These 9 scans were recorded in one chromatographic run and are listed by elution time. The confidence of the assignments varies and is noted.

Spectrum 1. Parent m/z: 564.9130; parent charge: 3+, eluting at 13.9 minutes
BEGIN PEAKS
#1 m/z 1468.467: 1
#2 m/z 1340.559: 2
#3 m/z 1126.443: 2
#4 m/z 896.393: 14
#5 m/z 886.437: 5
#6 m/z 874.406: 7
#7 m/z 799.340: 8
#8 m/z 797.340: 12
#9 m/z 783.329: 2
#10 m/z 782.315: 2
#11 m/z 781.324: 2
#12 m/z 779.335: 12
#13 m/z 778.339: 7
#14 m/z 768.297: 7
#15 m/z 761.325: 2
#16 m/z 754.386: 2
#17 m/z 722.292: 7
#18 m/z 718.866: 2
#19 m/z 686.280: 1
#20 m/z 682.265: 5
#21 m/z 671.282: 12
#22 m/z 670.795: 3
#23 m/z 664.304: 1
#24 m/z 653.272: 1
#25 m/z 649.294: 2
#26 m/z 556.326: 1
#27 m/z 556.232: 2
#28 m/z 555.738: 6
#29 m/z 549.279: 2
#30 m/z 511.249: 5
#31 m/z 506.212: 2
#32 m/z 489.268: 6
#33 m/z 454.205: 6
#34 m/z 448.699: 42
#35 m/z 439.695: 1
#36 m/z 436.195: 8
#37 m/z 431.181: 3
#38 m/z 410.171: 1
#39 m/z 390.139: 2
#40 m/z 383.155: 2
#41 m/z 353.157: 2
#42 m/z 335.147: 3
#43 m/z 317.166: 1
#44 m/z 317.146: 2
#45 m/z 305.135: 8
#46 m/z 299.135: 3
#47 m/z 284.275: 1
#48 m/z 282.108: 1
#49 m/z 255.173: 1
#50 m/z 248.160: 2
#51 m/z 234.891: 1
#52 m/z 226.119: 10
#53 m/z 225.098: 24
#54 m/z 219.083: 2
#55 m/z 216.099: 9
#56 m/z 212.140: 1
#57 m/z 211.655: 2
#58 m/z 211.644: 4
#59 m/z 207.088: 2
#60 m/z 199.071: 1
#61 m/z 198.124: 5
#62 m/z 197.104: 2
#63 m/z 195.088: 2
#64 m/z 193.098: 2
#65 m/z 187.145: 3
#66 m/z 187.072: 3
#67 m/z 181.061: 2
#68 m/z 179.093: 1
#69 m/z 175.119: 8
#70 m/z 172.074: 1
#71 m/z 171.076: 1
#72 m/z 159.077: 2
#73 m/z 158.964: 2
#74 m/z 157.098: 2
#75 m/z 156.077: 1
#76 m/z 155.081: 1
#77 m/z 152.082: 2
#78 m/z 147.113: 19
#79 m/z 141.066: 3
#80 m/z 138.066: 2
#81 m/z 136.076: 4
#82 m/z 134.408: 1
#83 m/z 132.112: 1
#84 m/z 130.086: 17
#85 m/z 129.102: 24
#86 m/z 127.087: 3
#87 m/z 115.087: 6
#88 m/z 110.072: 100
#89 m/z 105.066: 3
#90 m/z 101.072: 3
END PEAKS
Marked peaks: no assignments
Best hit: not identified
Neutral mass: 1691.717 Da

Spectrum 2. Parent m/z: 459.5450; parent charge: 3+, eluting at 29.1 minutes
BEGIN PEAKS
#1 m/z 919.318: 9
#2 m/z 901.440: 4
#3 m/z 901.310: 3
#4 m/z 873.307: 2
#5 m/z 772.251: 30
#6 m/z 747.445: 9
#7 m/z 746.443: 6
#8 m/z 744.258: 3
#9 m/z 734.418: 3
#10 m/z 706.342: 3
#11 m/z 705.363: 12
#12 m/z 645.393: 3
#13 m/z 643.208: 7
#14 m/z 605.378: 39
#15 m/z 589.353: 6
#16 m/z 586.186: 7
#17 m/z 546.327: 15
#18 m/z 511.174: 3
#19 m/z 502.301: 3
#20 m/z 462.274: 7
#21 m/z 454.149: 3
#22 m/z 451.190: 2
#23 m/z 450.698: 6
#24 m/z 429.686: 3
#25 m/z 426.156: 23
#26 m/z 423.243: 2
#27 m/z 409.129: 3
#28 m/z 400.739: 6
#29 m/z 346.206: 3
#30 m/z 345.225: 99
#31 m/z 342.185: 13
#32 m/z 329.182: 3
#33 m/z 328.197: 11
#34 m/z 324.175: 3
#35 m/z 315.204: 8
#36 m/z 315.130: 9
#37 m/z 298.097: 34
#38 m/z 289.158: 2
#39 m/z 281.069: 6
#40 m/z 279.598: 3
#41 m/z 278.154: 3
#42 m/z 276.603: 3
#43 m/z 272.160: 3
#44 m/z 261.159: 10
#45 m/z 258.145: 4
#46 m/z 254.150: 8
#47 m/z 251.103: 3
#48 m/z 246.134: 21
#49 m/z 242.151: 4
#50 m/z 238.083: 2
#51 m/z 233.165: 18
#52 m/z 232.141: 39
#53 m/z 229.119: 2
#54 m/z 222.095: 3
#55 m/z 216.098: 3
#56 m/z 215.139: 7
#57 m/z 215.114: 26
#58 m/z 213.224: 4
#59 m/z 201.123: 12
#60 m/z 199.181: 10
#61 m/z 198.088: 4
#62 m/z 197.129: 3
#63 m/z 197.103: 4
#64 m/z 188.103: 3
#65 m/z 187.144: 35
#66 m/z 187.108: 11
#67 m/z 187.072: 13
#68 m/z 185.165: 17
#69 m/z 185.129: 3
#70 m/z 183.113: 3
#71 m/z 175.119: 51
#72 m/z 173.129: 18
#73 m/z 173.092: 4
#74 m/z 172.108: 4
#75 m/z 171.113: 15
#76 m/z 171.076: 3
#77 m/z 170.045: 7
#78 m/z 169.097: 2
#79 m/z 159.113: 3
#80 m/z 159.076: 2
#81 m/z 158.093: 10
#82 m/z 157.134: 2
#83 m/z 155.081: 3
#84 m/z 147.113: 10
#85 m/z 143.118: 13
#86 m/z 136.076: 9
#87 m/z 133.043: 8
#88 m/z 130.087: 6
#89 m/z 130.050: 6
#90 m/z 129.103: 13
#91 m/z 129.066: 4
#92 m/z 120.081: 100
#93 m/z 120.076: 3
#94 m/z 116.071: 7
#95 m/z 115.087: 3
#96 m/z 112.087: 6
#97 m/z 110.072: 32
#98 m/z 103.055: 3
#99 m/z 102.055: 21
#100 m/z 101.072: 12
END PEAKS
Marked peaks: 175.12: y1, 232.14: y2, 345.23: y3, 605.38: y5, 734.42: y6, 298.10: b2, 426.16: b3, 586.19: b4, 643.21: b5, 772.25: b6, 919.32: b7, 158.09: y1-NH3, 215.11: y2-NH3, 328.20: y3-NH3, 409.13: b3-NH3, 901.31: b7-H2O, 133.04: a1, 744.26: a6, 143.12: int. IG-CO, 159.08: int. GE-CO, 171.11: int. IG, 187.07: int. GE, 233.17: int. FI-CO, 261.16: int. FI, 101.07: imm Q, 102.06: imm E, 110.07: imm H, 112.09: imm R-NH3, 120.08: imm F
Best hit: C[+57.0215]HQC[+57.0215]GEFIIGR [almost certain]
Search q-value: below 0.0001; Neutral mass: 1375.613 Da; Specificity: one end was not made by the enzyme

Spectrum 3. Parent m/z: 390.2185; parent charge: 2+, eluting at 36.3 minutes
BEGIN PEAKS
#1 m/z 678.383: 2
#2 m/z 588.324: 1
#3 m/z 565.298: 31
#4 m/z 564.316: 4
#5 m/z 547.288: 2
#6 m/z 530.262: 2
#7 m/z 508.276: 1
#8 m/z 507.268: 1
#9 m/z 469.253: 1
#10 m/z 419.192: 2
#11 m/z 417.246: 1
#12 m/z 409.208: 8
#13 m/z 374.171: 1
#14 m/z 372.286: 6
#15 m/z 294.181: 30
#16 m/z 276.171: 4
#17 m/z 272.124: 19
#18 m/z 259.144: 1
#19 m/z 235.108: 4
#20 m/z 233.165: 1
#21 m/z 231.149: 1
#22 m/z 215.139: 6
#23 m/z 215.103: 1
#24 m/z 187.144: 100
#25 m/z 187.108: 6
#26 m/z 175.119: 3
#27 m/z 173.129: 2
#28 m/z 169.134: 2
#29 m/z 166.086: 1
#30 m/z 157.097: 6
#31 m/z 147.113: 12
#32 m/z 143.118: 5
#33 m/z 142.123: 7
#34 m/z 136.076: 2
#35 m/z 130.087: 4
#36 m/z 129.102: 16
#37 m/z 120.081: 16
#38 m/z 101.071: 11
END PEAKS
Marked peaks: 147.11: y1, 294.18: y2, 409.21: y3, 508.28: y4, 565.30: y5, 678.38: y6, 215.14: b2, 129.10: y1-H2O, 130.09: y1-NH3, 276.17: y2-H2O, 547.29: y5-H2O, 187.14: a2, 157.10: int. GV, 187.11: int. VD-CO, 215.10: int. VD, 272.12: int. GVD, 419.19: int. GVDF, 120.08: imm F
Best hit: TIGVDFK [almost certain]
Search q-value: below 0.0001; Neutral mass: 778.422 Da; Specificity: one end was not made by the enzyme

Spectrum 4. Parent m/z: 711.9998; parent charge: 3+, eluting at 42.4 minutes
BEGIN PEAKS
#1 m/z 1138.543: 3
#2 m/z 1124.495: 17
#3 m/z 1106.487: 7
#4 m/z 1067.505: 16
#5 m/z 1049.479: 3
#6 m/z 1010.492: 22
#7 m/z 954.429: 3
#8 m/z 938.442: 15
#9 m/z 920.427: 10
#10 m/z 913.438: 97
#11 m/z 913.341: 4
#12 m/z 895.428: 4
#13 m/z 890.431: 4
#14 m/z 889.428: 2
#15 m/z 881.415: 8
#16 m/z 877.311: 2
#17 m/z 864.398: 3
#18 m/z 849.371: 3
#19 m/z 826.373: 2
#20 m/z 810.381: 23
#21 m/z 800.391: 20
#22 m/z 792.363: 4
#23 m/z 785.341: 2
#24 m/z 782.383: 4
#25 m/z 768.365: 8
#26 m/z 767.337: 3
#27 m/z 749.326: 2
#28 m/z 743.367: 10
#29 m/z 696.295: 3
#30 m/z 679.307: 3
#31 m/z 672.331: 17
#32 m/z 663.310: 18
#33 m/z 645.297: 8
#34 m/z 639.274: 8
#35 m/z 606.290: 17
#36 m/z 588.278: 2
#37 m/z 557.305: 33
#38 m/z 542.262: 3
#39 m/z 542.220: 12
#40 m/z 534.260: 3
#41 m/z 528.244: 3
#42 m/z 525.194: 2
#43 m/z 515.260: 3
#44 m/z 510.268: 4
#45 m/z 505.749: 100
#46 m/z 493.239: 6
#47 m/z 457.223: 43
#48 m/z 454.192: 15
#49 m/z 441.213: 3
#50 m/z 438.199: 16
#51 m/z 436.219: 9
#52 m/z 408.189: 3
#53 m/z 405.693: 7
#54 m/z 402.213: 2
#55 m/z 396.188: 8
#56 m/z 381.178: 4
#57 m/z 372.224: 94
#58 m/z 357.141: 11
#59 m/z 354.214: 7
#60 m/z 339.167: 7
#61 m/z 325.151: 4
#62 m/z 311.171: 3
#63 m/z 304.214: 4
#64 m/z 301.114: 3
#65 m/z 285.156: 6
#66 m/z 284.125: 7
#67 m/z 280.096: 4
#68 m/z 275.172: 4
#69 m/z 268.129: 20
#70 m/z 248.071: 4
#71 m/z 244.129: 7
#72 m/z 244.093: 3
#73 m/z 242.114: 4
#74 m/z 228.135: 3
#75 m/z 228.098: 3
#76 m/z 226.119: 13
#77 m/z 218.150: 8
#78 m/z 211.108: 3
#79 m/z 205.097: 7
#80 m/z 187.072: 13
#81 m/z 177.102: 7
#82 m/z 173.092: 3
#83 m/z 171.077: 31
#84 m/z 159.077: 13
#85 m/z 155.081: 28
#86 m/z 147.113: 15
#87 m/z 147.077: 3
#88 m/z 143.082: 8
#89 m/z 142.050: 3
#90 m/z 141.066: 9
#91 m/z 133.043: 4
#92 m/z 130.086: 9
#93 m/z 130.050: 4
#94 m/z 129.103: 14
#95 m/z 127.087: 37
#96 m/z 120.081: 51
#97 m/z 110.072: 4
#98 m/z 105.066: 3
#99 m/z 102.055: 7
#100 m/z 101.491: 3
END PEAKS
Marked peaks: 147.11: y1, 218.15: y2, 275.17: y3, 372.22: y4, 557.31: y6, 672.33: y7, 743.37: y8, 800.39: y9, 913.44: y10, 457.22: y10++, 1010.49: y11, 505.75: y11++, 1067.51: y12, 534.26: y12++, 1138.54: y13, 889.43: y20++, 187.07: b2, 357.14: b4, 454.19: b5, 849.37: b10, 1124.50: b13, 129.10: y1-H2O, 130.09: y1-NH3, 354.21: y4-H2O, 782.38: y9-H2O, 895.43: y10-H2O, 663.31: y15-NH3++, 1049.48: b12-H2O, 1106.49: b13-H2O, 159.08: a2, 127.09: int. GP-CO, 143.08: int. P[+15.9949]G-CO, 155.08: int. GP, 171.08: int. P[+15.9949]G, 177.10: int. GF-CO, 205.10: int. GF, 211.11: int. PP[+15.9949], 226.12: int. QP, 242.11: int. P[+15.9949]GA, 244.09: int. GAD, 268.13: int. P[+15.9949]GP, 301.11: int. DGQ, 325.15: int. GPP[+15.9949]G, 339.17: int. P[+15.9949]GPA, 381.18: int. P[+15.9949]GPP[+15.9949], 396.19: int. P[+15.9949]GPAG, 436.22: int. PP[+15.9949]GPA, 438.20: int. P[+15.9949]GPP[+15.9949]G, 493.24: int. PP[+15.9949]GPAG, 542.22: int. P[+15.9949]GADGQ, 102.06: imm E, 120.08: imm F
Best hit: GEP[+15.9949]GPP[+15.9949]GPAGFAGPP[+15.9949]GADGQPGAK [more likely than not]
Neutral mass: 2132.978 Da

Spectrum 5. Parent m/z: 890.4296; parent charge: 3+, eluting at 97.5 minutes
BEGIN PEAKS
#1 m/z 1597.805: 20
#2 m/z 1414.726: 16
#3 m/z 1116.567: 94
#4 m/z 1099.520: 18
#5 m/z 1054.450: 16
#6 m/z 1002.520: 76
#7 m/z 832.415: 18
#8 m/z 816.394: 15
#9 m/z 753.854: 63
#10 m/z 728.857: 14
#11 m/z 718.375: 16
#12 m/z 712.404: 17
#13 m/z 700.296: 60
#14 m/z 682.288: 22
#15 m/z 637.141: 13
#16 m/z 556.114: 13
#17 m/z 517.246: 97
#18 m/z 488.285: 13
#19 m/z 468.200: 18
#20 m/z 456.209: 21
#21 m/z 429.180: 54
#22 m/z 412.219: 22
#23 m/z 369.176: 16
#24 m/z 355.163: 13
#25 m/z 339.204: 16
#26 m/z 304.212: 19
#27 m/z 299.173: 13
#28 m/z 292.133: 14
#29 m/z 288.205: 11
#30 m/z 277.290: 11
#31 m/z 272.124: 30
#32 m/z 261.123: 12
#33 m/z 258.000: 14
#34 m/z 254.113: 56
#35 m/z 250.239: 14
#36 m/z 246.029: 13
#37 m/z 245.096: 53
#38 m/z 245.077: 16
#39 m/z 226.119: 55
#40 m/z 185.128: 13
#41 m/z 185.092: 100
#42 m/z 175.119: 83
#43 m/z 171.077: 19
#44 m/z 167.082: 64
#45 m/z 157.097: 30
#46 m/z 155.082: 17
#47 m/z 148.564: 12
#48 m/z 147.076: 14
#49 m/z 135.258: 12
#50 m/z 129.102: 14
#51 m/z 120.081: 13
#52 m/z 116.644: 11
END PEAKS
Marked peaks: 175.12: y1, 288.21: y2, 488.29: y4, 718.38: y6, 832.42: y7, 1002.52: y9, 1116.57: y10, 1597.81: y15, 185.09: b2, 272.12: b3, 369.18: b4, 456.21: b5, 700.30: b7, 167.08: b2-H2O, 254.11: b3-H2O, 682.29: b7-H2O, 1054.45: b11-H2O, 157.10: a2, 185.13: int. AI, 245.10: int. P[+15.9949]M, 412.22: int. PSLN, 429.18: int. PSP[+15.9949]M
Best hit: PSSPSP[+15.9949]MPSSTPSPSLNLGNTEEAIR [about even]; else PSSPSPM[+15.9949]PSSTPSPSLNLGNTEEAIR [about even]
Same sequence; the site is what is uncertain.
Protein: Caveolae-associated protein 2 (CAVIN2, O95810); Location: 23-48; Protein's organism: Homo sapiens; Neutral mass: 2668.267 Da

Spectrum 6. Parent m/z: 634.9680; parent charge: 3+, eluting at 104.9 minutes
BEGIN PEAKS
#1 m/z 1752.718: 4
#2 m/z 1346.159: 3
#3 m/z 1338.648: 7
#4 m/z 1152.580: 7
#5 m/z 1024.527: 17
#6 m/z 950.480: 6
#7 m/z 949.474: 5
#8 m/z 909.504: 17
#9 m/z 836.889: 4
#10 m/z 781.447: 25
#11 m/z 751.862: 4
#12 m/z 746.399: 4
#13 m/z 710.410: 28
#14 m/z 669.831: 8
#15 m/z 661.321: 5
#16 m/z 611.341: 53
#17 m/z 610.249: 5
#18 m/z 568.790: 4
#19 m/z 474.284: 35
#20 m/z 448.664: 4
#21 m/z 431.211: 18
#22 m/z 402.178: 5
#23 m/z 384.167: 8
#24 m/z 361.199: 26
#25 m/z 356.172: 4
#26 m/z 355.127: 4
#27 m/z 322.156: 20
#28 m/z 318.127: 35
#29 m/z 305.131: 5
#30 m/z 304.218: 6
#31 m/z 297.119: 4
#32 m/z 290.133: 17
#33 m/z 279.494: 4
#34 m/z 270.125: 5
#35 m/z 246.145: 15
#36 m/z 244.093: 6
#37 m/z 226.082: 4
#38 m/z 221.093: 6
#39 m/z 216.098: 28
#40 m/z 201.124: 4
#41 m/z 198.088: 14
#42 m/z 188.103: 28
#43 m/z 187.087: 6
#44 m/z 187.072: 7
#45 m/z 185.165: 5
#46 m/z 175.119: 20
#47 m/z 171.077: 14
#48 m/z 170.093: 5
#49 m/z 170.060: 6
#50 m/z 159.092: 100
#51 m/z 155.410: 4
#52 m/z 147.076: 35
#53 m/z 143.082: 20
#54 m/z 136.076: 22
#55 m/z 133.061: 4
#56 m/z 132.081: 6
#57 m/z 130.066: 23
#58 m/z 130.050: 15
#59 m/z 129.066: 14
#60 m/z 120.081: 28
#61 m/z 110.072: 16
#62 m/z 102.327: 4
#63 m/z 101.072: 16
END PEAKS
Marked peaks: 175.12: y1, 361.20: y2, 474.28: y3, 611.34: y4, 710.41: y5, 781.45: y6, 909.50: y7, 1024.53: y8, 1338.65: y11, 669.83: y11++, 216.10: b2, 402.18: b3, 661.32: y11-NH3++, 198.09: b2-H2O, 384.17: b3-H2O, 188.10: a2, 187.07: int. GE, 221.09: int. YG, 244.09: int. QD, 101.07: imm Q, 110.07: imm H, 136.08: imm Y, 159.09: imm W
Best hit: NTWYGEQDQAVHLWR [almost certain]
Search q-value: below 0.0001; Neutral mass: 1901.882 Da; Specificity: one end was not made by the enzyme

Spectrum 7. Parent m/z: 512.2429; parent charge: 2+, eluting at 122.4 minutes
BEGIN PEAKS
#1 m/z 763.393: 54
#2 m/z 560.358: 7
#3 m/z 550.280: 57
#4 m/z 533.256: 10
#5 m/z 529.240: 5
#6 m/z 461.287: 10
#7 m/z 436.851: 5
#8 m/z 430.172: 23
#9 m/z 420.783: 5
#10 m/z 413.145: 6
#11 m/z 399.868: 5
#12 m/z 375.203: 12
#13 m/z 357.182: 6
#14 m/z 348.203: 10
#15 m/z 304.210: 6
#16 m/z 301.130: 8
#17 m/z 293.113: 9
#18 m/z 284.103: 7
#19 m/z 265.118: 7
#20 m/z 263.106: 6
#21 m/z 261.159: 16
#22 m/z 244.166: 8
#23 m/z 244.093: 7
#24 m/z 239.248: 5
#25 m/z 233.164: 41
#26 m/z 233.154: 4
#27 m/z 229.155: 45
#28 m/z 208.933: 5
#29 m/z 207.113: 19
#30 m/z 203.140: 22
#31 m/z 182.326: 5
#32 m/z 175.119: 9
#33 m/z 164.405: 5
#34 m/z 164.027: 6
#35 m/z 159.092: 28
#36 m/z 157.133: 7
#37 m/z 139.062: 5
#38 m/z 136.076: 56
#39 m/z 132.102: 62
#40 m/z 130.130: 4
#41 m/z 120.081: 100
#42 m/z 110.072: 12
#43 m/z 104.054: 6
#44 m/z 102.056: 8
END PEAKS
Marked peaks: 132.10: y1, 203.14: y2, 301.13: b2, 430.17: b3, 529.24: b4, 284.10: b2-NH3, 413.15: b3-NH3, 102.06: imm E, 136.08: imm Y, 159.09: imm W
Best hit: WNEVYEAL [almost certain]
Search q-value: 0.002; Protein: Extended synaptotagmin-2 (ESYT2, A0FGR8); Location: 438-445; Protein's organism: Homo sapiens; Neutral mass: 1022.471 Da; Specificity: one end was not made by the enzyme

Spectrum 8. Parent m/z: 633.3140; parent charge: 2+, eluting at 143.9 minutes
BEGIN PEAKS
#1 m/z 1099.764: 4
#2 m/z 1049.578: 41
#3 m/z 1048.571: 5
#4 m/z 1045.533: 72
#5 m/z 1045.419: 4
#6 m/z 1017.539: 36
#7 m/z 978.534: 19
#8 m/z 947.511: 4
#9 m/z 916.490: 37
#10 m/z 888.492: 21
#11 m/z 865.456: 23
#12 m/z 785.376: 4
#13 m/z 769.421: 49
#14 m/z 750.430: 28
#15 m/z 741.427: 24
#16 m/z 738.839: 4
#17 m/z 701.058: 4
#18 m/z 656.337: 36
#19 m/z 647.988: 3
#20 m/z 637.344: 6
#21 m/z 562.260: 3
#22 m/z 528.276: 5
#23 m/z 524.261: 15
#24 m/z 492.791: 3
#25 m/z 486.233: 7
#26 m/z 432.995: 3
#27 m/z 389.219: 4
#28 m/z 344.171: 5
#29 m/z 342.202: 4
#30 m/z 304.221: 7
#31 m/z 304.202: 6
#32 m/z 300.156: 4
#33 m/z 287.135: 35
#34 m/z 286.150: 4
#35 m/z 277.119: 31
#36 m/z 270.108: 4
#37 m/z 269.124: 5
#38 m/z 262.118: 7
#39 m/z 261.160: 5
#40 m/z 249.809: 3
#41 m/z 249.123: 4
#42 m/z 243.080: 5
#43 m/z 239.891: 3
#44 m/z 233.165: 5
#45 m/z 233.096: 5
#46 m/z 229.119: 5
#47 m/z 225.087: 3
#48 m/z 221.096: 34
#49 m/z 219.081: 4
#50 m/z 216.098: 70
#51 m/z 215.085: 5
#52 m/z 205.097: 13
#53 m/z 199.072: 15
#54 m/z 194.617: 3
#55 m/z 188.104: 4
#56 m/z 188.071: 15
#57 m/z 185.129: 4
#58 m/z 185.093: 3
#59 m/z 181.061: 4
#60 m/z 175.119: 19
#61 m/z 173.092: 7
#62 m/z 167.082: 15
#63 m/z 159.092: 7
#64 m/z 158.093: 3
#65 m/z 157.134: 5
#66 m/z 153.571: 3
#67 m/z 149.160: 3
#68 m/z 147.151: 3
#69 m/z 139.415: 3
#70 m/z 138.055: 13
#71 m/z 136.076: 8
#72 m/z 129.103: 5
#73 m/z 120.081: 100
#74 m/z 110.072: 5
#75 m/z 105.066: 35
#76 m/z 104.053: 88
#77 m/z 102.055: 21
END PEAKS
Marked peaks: 221.10: y2, 286.15: b2, 528.28: b4, 656.34: b5, 769.42: b6, 916.49: b7, 1045.53: b8, 269.12: b2-NH3, 102.06: a1, 741.43: a6, 888.49: a7, 1017.54: a8, 389.22: int. QLF, 104.05: imm M, 120.08: imm F
Best hit: ERLEQLFEMA [highly likely]
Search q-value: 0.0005; Protein: 2',3'-cyclic-nucleotide 3'-phosphodiesterase (CNP, P09543); Location: 129-138; Protein's organism: Homo sapiens; Neutral mass: 1264.613 Da; Specificity: one end was not made by the enzyme

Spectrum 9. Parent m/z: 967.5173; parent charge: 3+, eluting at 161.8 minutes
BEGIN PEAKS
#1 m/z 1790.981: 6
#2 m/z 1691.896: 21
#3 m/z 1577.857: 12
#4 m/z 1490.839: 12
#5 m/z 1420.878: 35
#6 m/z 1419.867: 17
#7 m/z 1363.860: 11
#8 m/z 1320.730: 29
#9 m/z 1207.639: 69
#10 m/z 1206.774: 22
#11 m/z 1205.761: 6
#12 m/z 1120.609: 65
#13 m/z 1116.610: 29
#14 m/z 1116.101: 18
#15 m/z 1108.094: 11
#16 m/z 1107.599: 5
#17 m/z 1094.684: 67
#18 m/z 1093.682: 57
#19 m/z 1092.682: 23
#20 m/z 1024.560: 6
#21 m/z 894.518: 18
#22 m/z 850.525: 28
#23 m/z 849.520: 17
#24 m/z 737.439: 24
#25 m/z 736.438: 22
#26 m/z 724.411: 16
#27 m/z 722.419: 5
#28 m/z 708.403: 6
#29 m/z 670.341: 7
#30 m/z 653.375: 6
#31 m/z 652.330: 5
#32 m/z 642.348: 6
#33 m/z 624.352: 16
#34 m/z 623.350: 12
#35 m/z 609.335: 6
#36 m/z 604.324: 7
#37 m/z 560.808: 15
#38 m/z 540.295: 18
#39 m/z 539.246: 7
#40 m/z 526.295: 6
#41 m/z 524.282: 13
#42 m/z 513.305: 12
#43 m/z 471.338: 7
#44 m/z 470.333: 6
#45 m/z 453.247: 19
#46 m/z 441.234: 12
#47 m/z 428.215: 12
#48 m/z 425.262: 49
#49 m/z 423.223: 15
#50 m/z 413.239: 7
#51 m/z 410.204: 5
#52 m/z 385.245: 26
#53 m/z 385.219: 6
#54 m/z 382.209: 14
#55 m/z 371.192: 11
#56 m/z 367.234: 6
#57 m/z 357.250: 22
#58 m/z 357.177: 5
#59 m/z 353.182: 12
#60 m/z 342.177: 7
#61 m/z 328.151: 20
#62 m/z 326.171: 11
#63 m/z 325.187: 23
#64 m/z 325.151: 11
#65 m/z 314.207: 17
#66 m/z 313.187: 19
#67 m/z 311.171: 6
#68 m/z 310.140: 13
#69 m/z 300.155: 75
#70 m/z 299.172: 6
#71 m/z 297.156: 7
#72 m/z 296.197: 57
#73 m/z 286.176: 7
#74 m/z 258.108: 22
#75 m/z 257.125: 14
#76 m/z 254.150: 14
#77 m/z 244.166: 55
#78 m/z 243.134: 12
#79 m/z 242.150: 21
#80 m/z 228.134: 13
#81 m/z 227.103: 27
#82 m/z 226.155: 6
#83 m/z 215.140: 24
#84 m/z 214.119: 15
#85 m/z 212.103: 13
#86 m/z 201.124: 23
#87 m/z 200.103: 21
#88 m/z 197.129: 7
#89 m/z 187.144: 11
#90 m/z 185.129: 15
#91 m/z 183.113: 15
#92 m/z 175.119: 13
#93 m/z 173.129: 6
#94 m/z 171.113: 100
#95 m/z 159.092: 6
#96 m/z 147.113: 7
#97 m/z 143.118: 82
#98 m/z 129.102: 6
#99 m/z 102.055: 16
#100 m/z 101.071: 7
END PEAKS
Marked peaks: 175.12: y1, 425.26: y3, 540.30: y4, 653.38: y5, 724.41: y6, 894.52: y8, 1120.61: y10, 560.81: y10++, 1207.64: y11, 604.32: y11++, 1320.73: y12, 1490.84: y14, 1577.86: y15, 1691.90: y16, 1790.98: y17, 1116.10: y21++, 171.11: b2, 300.16: b3, 413.24: b4, 670.34: b7, 708.40: y13-H2O++, 1107.60: y21-NH3++, 652.33: b7-H2O, 143.12: a2, 385.25: a4, 642.35: a7, 242.15: int. LGA, 258.11: int. GAE, 296.20: int. TIV-H2O, 310.14: int. PET-H2O, 314.21: int. TIV, 328.15: int. PET, 371.19: int. ELGA, 441.23: int. PETI, 102.06: imm E, 1108.09: y21-NH3++ isotope, 1116.61: y21++ isotope
Best hit: GLELGAEPETIVNSGLISPEGLAIDHIR [almost certain]
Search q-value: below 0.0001; Protein: Nidogen-2 (NID2, Q14112); Location: 1170-1197; Protein's organism: Homo sapiens; Neutral mass: 2899.530 Da; Specificity: one end was not made by the enzyme

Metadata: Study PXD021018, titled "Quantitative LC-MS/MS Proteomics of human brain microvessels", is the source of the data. Organism(s): Homo sapiens. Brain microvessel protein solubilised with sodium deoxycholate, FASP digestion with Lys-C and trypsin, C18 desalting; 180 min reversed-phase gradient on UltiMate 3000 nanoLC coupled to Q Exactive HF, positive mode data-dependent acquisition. Sample conditions: material: brain microvessels; extract: tryptic peptides (FASP). Proteins were proteolysed with trypsin. Data were collected with HCD fragmentation on Q Exactive HF.